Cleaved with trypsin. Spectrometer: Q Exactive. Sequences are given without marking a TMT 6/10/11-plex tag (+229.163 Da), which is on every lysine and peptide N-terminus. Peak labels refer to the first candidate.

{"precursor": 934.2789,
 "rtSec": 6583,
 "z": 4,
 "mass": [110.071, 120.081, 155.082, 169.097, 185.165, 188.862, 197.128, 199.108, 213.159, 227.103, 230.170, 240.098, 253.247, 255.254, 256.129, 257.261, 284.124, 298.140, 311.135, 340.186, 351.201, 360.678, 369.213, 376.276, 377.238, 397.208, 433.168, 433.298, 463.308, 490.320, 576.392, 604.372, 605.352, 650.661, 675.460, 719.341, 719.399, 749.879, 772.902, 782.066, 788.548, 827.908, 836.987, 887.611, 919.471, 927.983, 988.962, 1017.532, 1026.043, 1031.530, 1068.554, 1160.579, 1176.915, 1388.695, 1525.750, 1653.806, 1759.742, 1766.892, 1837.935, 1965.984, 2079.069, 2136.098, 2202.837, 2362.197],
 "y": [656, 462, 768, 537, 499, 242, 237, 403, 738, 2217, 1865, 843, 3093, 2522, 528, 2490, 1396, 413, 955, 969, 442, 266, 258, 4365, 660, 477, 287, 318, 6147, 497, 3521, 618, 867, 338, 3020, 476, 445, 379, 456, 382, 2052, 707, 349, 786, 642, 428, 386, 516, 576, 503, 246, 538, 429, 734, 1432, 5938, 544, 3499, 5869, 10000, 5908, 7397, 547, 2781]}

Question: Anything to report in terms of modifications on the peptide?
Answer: No, there is none to report.

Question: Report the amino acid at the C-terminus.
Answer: The residue is lysine (K).

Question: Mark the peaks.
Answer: 110.07 imm H; 120.08 imm F; 155.08 internal GP; 169.10 internal PA; 185.17 internal LV-CO; 199.11 internal PE-CO; 213.16 internal LV; 227.10 internal PE; 230.17 intact tag; 284.12 internal DPA; 340.19 internal PEL; 376.28 y1; 377.24 b1; 397.21 internal LGPE; 463.31 y2; 490.32 b2; 576.39 y3; 605.35 b3; 675.46 y4; 719.40 b4; 788.55 y5; 887.61 y6; 919.47 b15++; 1031.53 b17-NH3++; 1068.55 b18++; 1160.58 b9; 1388.70 b11; 1525.75 b12; 1653.81 b13; 1766.89 b14; 1837.94 b15; 1965.98 b16; 2079.07 b17; 2136.10 b18; 2362.20 b20

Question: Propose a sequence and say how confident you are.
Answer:
* FIDNTDPAGIDHQIAQLGPELASTLVIVISK: 99%

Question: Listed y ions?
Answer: y1, y2, y3, y4, y5 and y6.

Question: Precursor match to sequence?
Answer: Calculated m/z: 934.2750; error: +4.2 ppm.

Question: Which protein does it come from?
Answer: Glucose-6-phosphate isomerase (KIW84_022096, A0A9D5BAR9, Pisum sativum), residues 220 to 250.

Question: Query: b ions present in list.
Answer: b1, b2, b3, b4, b9, b11, b12, b13, b14, b15, b16, b17, b18 and b20.